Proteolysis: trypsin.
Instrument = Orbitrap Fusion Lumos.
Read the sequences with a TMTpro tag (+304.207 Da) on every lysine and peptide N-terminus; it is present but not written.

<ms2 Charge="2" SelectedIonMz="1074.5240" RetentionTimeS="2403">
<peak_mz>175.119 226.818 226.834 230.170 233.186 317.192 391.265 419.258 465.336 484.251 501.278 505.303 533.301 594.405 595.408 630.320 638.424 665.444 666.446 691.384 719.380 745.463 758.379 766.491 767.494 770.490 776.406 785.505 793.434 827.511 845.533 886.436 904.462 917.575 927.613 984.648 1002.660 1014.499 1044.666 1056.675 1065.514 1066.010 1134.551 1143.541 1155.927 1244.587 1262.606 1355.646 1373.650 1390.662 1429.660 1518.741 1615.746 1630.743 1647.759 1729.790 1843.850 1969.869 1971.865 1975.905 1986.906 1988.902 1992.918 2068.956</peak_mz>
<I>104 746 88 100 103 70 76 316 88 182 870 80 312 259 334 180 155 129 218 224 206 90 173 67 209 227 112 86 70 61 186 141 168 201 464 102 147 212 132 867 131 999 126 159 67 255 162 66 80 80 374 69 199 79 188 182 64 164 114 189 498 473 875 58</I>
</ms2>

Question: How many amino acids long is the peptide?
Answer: 16 residues long.

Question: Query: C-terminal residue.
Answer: R, arginine.

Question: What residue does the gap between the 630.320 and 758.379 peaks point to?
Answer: The gap equals 128.059 and corresponds to glutamine (Q), which has a residue mass of 128.059.

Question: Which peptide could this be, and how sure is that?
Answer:
1. NNWGQTEQQQEPSAAR [0.99]

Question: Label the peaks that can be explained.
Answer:
ion	m/z
p-NH3++	1066.010
y5	501.278
y13	1429.660
b1	419.258
b2	533.301
y11	1244.587
a3	691.384
y9	1014.499
b3	719.380
y14	1615.746
b11	1647.759
y5-NH3	484.251
y15	1729.790
y6	630.320
y7	758.379
b5	904.462
b8	1262.606
y10	1143.541
y8	886.436
p-H2O++	1065.514
b7	1134.551
b4	776.406
y1	175.119
b9-NH3	1373.650
a2	505.303
b9	1390.662
b11-NH3	1630.743
a1	391.265
y3	317.192

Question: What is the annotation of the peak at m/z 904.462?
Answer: The signal at m/z 904.462 is annotated b5: the first 5 residues (NNWGQ), charge 1+.

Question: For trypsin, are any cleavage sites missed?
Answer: Zero missed sites.

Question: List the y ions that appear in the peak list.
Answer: y1, y3, y5, y6, y7, y8, y9, y10, y11, y13, y14 and y15.

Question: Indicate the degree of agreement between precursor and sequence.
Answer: theoretical_mz=1074.5231; error=+0.8 ppm.